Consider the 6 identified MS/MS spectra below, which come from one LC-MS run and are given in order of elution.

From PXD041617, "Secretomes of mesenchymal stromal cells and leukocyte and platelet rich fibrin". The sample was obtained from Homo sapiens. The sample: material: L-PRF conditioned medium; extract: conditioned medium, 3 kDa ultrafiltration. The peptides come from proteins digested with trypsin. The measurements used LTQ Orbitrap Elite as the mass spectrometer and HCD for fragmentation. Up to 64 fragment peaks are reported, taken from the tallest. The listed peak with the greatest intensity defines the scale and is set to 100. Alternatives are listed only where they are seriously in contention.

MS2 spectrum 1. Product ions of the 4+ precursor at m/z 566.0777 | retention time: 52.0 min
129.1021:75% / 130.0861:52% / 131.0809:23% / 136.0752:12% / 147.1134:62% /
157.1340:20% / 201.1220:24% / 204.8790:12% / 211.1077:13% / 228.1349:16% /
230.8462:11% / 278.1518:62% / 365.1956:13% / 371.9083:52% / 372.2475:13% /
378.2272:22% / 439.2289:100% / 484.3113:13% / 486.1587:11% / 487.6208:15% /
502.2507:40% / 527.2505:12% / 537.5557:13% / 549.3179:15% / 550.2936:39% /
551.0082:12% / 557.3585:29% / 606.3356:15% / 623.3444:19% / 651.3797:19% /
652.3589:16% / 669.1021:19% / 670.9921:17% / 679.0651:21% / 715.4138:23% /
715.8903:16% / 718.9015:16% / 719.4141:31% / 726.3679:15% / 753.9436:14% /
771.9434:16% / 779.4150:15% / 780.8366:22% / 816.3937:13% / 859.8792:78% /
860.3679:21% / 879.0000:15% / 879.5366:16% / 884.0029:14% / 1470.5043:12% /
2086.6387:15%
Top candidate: VQHIQLLQKNVRAQLVDMK (prob. 90%)
Molecular formula: C99H173N31O27S
Share of listed intensity explained: 33%
Species: Homo sapiens
Peak labels:
129.1021:75% "y1-18" / 130.0861:52% "y1-17" / 131.0809:23% "unknown" / 136.0752:12% "unknown" / 147.1134:62% "y1" /
157.1340:20% "unknown" / 201.1220:24% "unknown" / 204.8790:12% "unknown" / 211.1077:13% "b2-17" / 228.1349:16% "b2" /
230.8462:11% "unknown" / 278.1518:62% "y2" / 365.1956:13% "b3" / 371.9083:52% "unknown" / 372.2475:13% "unknown" /
378.2272:22% "unknown" / 439.2289:100% "unknown" / 484.3113:13% "unknown" / 486.1587:11% "unknown" / 487.6208:15% "unknown" /
502.2507:40% "unknown" / 527.2505:12% "unknown" / 537.5557:13% "unknown" / 549.3179:15% "unknown" / 550.2936:39% "unknown" /
551.0082:12% "unknown" / 557.3585:29% "unknown" / 606.3356:15% "b5" / 623.3444:19% "unknown" / 651.3797:19% "b11(2+)" /
652.3589:16% "unknown" / 669.1021:19% "unknown" / 670.9921:17% "unknown" / 679.0651:21% "unknown" / 715.4138:23% "y12(2+)" /
715.8903:16% "unknown" / 718.9015:16% "unknown" / 719.4141:31% "b6" / 726.3679:15% "unknown" / 753.9436:14% "unknown" /
771.9434:16% "y13(2+)" / 779.4150:15% "unknown" / 780.8366:22% "unknown" / 816.3937:13% "unknown" / 859.8792:78% "unknown" /
860.3679:21% "unknown" / 879.0000:15% "unknown" / 879.5366:16% "unknown" / 884.0029:14% "y15-17(2+)" / 1470.5043:12% "unknown" /
2086.6387:15% "unknown"

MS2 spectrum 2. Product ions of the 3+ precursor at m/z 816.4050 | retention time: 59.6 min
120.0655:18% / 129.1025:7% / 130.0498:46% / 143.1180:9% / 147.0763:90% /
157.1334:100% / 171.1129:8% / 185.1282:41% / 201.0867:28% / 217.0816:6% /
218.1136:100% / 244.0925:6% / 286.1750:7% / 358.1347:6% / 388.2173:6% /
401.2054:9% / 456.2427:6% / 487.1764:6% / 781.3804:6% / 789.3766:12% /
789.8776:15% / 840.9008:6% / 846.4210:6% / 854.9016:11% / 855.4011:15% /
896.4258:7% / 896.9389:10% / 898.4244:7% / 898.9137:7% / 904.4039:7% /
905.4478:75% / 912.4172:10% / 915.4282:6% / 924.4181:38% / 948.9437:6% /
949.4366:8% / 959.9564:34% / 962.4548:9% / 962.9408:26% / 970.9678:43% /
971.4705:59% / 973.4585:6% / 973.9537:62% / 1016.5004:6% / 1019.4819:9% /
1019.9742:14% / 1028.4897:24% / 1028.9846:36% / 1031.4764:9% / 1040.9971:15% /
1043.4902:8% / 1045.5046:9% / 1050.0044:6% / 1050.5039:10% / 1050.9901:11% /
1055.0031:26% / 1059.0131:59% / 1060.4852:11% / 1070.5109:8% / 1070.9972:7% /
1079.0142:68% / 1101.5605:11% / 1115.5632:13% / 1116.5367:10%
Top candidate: GGNEESTKTGNAGSRLAC[+57.0215]GVIGIAQ (prob. 90%)
Molecular formula: C98H167N33O38S
Share of listed intensity explained: 36%
Species: Homo sapiens
Peak labels:
120.0655:18% "unknown" / 129.1025:7% "unknown" / 130.0498:46% "y1-17" / 143.1180:9% "unknown" / 147.0763:90% "y1" /
157.1334:100% "unknown" / 171.1129:8% "unknown" / 185.1282:41% "unknown" / 201.0867:28% "y2-17" / 217.0816:6% "unknown" /
218.1136:100% "y2" / 244.0925:6% "unknown" / 286.1750:7% "unknown" / 358.1347:6% "b4" / 388.2173:6% "y4" /
401.2054:9% "unknown" / 456.2427:6% "unknown" / 487.1764:6% "b5" / 781.3804:6% "unknown" / 789.3766:12% "unknown" /
789.8776:15% "unknown" / 840.9008:6% "unknown" / 846.4210:6% "unknown" / 854.9016:11% "unknown" / 855.4011:15% "unknown" /
896.4258:7% "unknown" / 896.9389:10% "unknown" / 898.4244:7% "unknown" / 898.9137:7% "unknown" / 904.4039:7% "b9" /
905.4478:75% "unknown" / 912.4172:10% "unknown" / 915.4282:6% "b19-18(2+)" / 924.4181:38% "b19(2+)" / 948.9437:6% "unknown" /
949.4366:8% "unknown" / 959.9564:34% "unknown" / 962.4548:9% "unknown" / 962.9408:26% "unknown" / 970.9678:43% "unknown" /
971.4705:59% "unknown" / 973.4585:6% "unknown" / 973.9537:62% "b20(2+)" / 1016.5004:6% "unknown" / 1019.4819:9% "unknown" /
1019.9742:14% "unknown" / 1028.4897:24% "unknown" / 1028.9846:36% "unknown" / 1031.4764:9% "unknown" / 1040.9971:15% "unknown" /
1043.4902:8% "unknown" / 1045.5046:9% "unknown" / 1050.0044:6% "b22-18(2+)" / 1050.5039:10% "b22-17(2+)" / 1050.9901:11% "unknown" /
1055.0031:26% "unknown" / 1059.0131:59% "b22(2+)" / 1060.4852:11% "unknown" / 1070.5109:8% "unknown" / 1070.9972:7% "unknown" /
1079.0142:68% "unknown" / 1101.5605:11% "y22-17(2+)" / 1115.5632:13% "b23(2+)" / 1116.5367:10% "unknown"

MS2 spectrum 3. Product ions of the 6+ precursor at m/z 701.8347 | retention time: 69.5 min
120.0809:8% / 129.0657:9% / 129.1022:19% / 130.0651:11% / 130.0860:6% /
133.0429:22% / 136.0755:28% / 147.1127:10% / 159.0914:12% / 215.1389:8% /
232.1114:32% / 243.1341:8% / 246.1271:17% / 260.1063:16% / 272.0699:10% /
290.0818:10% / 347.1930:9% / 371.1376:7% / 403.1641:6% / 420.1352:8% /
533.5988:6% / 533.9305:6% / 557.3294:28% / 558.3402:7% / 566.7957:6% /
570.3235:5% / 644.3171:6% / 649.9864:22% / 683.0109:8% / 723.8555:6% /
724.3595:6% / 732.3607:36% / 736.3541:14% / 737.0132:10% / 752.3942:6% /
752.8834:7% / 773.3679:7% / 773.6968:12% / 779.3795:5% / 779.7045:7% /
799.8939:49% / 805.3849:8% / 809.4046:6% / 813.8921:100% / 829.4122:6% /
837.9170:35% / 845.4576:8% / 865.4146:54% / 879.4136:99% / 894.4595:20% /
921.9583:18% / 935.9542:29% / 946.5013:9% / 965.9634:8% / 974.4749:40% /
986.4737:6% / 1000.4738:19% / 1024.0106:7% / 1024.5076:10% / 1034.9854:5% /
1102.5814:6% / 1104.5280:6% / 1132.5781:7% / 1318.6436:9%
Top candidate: IGDTWRRPHETGGYMLEC[+57.0215]VC[+57.0215]LGNGKGEWTC[+57.0215]KPIAEK (prob. 99%)
Molecular formula: C181H281N53O55S4
Share of listed intensity explained: 71%
Species: Homo sapiens
Peak labels:
120.0809:8% "unknown" / 129.0657:9% "unknown" / 129.1022:19% "y1-18" / 130.0651:11% "unknown" / 130.0860:6% "y1-17" /
133.0429:22% "immonium C(cam)" / 136.0755:28% "immonium Y" / 147.1127:10% "y1" / 159.0914:12% "immonium W" / 215.1389:8% "internal LE-28" /
232.1114:32% "internal C[+57.0215]V-28" / 243.1341:8% "internal LE" / 246.1271:17% "unknown" / 260.1063:16% "internal C[+57.0215]V" / 272.0699:10% "internal EC[+57.0215]-18" /
290.0818:10% "internal EC[+57.0215]" / 347.1930:9% "y3" / 371.1376:7% "unknown" / 403.1641:6% "internal DTW" / 420.1352:8% "internal C[+57.0215]VC[+57.0215]" /
533.5988:6% "unknown" / 533.9305:6% "unknown" / 557.3294:28% "y5" / 558.3402:7% "unknown" / 566.7957:6% "y9(2+)" /
570.3235:5% "unknown" / 644.3171:6% "unknown" / 649.9864:22% "y17(3+)" / 683.0109:8% "y18(3+)" / 723.8555:6% "unknown" /
724.3595:6% "unknown" / 732.3607:36% "b13(2+)" / 736.3541:14% "y19(3+)" / 737.0132:10% "unknown" / 752.3942:6% "unknown" /
752.8834:7% "unknown" / 773.3679:7% "unknown" / 773.6968:12% "unknown" / 779.3795:5% "unknown" / 779.7045:7% "unknown" /
799.8939:49% "unknown" / 805.3849:8% "b14-17(2+)" / 809.4046:6% "y14(2+)" / 813.8921:100% "b14(2+)" / 829.4122:6% "y15-17(2+)" /
837.9170:35% "y15(2+)" / 845.4576:8% "y7" / 865.4146:54% "unknown" / 879.4136:99% "b15(2+)" / 894.4595:20% "y16(2+)" /
921.9583:18% "unknown" / 935.9542:29% "b16(2+)" / 946.5013:9% "y8" / 965.9634:8% "y17-17(2+)" / 974.4749:40% "y17(2+)" /
986.4737:6% "unknown" / 1000.4738:19% "b17(2+)" / 1024.0106:7% "y18(2+)" / 1024.5076:10% "y18(2+) isotope" / 1034.9854:5% "unknown" /
1102.5814:6% "unknown" / 1104.5280:6% "unknown" / 1132.5781:7% "y9" / 1318.6436:9% "y11"

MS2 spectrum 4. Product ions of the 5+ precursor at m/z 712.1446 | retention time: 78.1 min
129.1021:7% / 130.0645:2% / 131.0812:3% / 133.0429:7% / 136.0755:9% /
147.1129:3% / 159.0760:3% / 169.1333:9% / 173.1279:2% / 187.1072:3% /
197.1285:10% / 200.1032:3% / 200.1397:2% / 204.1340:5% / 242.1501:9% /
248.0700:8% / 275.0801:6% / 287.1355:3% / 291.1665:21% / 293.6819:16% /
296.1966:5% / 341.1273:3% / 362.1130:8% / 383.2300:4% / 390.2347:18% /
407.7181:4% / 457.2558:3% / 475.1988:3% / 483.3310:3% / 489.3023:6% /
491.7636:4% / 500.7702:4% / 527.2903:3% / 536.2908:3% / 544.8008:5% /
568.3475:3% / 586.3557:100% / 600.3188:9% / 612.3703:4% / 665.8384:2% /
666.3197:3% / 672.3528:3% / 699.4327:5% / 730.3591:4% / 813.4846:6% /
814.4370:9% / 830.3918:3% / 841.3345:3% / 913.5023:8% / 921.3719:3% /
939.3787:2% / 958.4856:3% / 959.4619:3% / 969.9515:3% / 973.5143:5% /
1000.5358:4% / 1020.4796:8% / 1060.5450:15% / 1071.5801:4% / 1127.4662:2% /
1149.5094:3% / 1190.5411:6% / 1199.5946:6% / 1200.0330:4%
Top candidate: IQKLESDVSAQMEYC[+57.0215]RTPC[+57.0215]TVSC[+57.0215]NIPVVSGK (prob. 99%)
Molecular formula: C148H246N42O51S4
Share of listed intensity explained: 88%
Species: Homo sapiens
Peak labels:
129.1021:7% "y1-18" / 130.0645:2% "unknown" / 131.0812:3% "internal SA-28" / 133.0429:7% "immonium C(cam)" / 136.0755:9% "immonium Y" /
147.1129:3% "y1" / 159.0760:3% "internal SA" / 169.1333:9% "internal PV-28" / 173.1279:2% "unknown" / 187.1072:3% "y2-17" /
197.1285:10% "internal PV" / 200.1032:3% "internal AQ" / 200.1397:2% "unknown" / 204.1340:5% "y2" / 242.1501:9% "b2" /
248.0700:8% "internal SC[+57.0215]" / 275.0801:6% "internal C[+57.0215]N" / 287.1355:3% "internal SAQ" / 291.1665:21% "y3" / 293.6819:16% "y6(2+)" /
296.1966:5% "internal PVV" / 341.1273:3% "unknown" / 362.1130:8% "internal SC[+57.0215]N" / 383.2300:4% "internal PVVS" / 390.2347:18% "y4" /
407.7181:4% "b7(2+)" / 457.2558:3% "b8(2+)" / 475.1988:3% "internal SC[+57.0215]NI" / 483.3310:3% "b4" / 489.3023:6% "y5" /
491.7636:4% "b9-18(2+)" / 500.7702:4% "b9(2+)" / 527.2903:3% "unknown" / 536.2908:3% "b10(2+)" / 544.8008:5% "unknown" /
568.3475:3% "y6-18" / 586.3557:100% "y6" / 600.3188:9% "b11(2+)" / 612.3703:4% "b5" / 665.8384:2% "b12(2+)" /
666.3197:3% "unknown" / 672.3528:3% "unknown" / 699.4327:5% "y7" / 730.3591:4% "b13(2+)" / 813.4846:6% "y8" /
814.4370:9% "b7" / 830.3918:3% "unknown" / 841.3345:3% "unknown" / 913.5023:8% "b8" / 921.3719:3% "unknown" /
939.3787:2% "unknown" / 958.4856:3% "unknown" / 959.4619:3% "y17-17(2+)" / 969.9515:3% "b16(2+)" / 973.5143:5% "y9" /
1000.5358:4% "b9" / 1020.4796:8% "b17(2+)" / 1060.5450:15% "y10" / 1071.5801:4% "b10" / 1127.4662:2% "unknown" /
1149.5094:3% "unknown" / 1190.5411:6% "b20-18(2+)" / 1199.5946:6% "unknown" / 1200.0330:4% "unknown"

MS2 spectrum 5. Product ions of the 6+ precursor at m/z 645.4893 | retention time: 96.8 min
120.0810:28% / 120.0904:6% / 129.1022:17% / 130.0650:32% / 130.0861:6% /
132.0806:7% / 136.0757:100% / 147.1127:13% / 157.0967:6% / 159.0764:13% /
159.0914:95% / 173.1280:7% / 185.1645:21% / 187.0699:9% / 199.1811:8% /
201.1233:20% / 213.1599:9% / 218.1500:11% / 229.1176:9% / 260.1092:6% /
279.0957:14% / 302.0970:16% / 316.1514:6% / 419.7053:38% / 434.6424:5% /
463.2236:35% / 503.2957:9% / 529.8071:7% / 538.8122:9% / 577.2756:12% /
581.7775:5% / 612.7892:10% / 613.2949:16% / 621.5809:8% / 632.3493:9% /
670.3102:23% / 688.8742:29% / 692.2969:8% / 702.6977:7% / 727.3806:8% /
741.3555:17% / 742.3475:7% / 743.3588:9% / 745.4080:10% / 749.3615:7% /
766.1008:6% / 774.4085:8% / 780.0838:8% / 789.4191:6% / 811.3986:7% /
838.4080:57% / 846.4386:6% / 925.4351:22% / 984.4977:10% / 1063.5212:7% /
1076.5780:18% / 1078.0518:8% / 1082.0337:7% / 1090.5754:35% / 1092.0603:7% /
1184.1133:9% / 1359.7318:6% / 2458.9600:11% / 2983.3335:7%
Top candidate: LVLIRHGESAWNLENRFSGWYDADLSPAGHEEAK (prob. 90%)
Molecular formula: C173H255N49O53
Share of listed intensity explained: 74%
Species: Homo sapiens
Peak labels:
120.0810:28% "immonium F" / 120.0904:6% "unknown" / 129.1022:17% "y1-18" / 130.0650:32% "unknown" / 130.0861:6% "y1-17" /
132.0806:7% "unknown" / 136.0757:100% "immonium Y" / 147.1127:13% "y1" / 157.0967:6% "unknown" / 159.0764:13% "internal SA" /
159.0914:95% "immonium W" / 173.1280:7% "unknown" / 185.1645:21% "a2" / 187.0699:9% "internal GE" / 199.1811:8% "unknown" /
201.1233:20% "y2-17" / 213.1599:9% "b2" / 218.1500:11% "y2" / 229.1176:9% "internal DL" / 260.1092:6% "unknown" /
279.0957:14% "internal YD" / 302.0970:16% "internal DAD" / 316.1514:6% "internal DLS" / 419.7053:38% "y8(2+)" / 434.6424:5% "unknown" /
463.2236:35% "y9(2+)" / 503.2957:9% "b9(2+)" / 529.8071:7% "b10-18(2+)" / 538.8122:9% "b10(2+)" / 577.2756:12% "y11(2+)" /
581.7775:5% "unknown" / 612.7892:10% "y12(2+)" / 613.2949:16% "y5" / 621.5809:8% "unknown" / 632.3493:9% "unknown" /
670.3102:23% "y6" / 688.8742:29% "b12(2+)" / 692.2969:8% "unknown" / 702.6977:7% "unknown" / 727.3806:8% "b19(3+)" /
741.3555:17% "y7" / 742.3475:7% "unknown" / 743.3588:9% "unknown" / 745.4080:10% "b13(2+)" / 749.3615:7% "unknown" /
766.1008:6% "unknown" / 774.4085:8% "unknown" / 780.0838:8% "unknown" / 789.4191:6% "b20(3+)" / 811.3986:7% "unknown" /
838.4080:57% "y8" / 846.4386:6% "unknown" / 925.4351:22% "y9" / 984.4977:10% "unknown" / 1063.5212:7% "unknown" /
1076.5780:18% "unknown" / 1078.0518:8% "unknown" / 1082.0337:7% "unknown" / 1090.5754:35% "b19(2+)" / 1092.0603:7% "unknown" /
1184.1133:9% "unknown" / 1359.7318:6% "b12-17" / 2458.9600:11% "unknown" / 2983.3335:7% "unknown"

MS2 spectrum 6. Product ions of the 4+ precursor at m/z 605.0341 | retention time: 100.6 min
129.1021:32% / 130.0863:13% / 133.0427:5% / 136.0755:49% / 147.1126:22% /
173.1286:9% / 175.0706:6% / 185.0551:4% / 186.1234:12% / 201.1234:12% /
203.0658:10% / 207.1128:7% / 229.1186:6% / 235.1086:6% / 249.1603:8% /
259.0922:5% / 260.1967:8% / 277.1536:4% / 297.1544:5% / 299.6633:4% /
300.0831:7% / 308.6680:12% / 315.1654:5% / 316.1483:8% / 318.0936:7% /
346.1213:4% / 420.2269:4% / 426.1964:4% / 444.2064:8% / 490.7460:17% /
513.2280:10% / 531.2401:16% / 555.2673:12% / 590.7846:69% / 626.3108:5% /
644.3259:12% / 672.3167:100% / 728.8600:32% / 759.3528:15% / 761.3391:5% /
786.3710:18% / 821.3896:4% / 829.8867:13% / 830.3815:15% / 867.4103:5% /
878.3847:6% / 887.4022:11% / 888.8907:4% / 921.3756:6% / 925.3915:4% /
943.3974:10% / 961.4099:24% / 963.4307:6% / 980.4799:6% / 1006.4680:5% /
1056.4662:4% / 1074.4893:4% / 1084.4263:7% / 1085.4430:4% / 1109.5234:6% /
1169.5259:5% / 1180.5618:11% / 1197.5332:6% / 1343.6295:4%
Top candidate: GKEESLDSDLYAELRC[+57.0215]MC[+57.0215]IK (prob. 99%)
Molecular formula: C100H165N27O36S3
Share of listed intensity explained: 89%
Species: Homo sapiens
Peak labels:
129.1021:32% "y1-18" / 130.0863:13% "y1-17" / 133.0427:5% "immonium C(cam)" / 136.0755:49% "immonium Y" / 147.1126:22% "y1" /
173.1286:9% "internal SL-28" / 175.0706:6% "internal DS-28" / 185.0551:4% "internal DS-18" / 186.1234:12% "b2" / 201.1234:12% "internal SL" /
203.0658:10% "internal DS" / 207.1128:7% "internal YA-28" / 229.1186:6% "internal LD" / 235.1086:6% "internal YA" / 249.1603:8% "internal LY-28" /
259.0922:5% "internal EE" / 260.1967:8% "y2" / 277.1536:4% "internal LY" / 297.1544:5% "b3-18" / 299.6633:4% "unknown" /
300.0831:7% "internal DSD-18" / 308.6680:12% "unknown" / 315.1654:5% "b3" / 316.1483:8% "internal SLD" / 318.0936:7% "internal DSD" /
346.1213:4% "internal EES" / 420.2269:4% "y3" / 426.1964:4% "b4-18" / 444.2064:8% "b4" / 490.7460:17% "y7(2+)" /
513.2280:10% "b5-18" / 531.2401:16% "b5" / 555.2673:12% "y8(2+)" / 590.7846:69% "y9(2+)" / 626.3108:5% "b6-18" /
644.3259:12% "b6" / 672.3167:100% "y10(2+)" / 728.8600:32% "y11(2+)" / 759.3528:15% "b7" / 761.3391:5% "unknown" /
786.3710:18% "y12(2+)" / 821.3896:4% "unknown" / 829.8867:13% "y13(2+)" / 830.3815:15% "y13(2+) isotope" / 867.4103:5% "unknown" /
878.3847:6% "unknown" / 887.4022:11% "y14(2+)" / 888.8907:4% "unknown" / 921.3756:6% "unknown" / 925.3915:4% "unknown" /
943.3974:10% "b9-18" / 961.4099:24% "b9" / 963.4307:6% "unknown" / 980.4799:6% "y7" / 1006.4680:5% "unknown" /
1056.4662:4% "unknown" / 1074.4893:4% "b10" / 1084.4263:7% "unknown" / 1085.4430:4% "unknown" / 1109.5234:6% "y8" /
1169.5259:5% "unknown" / 1180.5618:11% "y9" / 1197.5332:6% "unknown" / 1343.6295:4% "y10"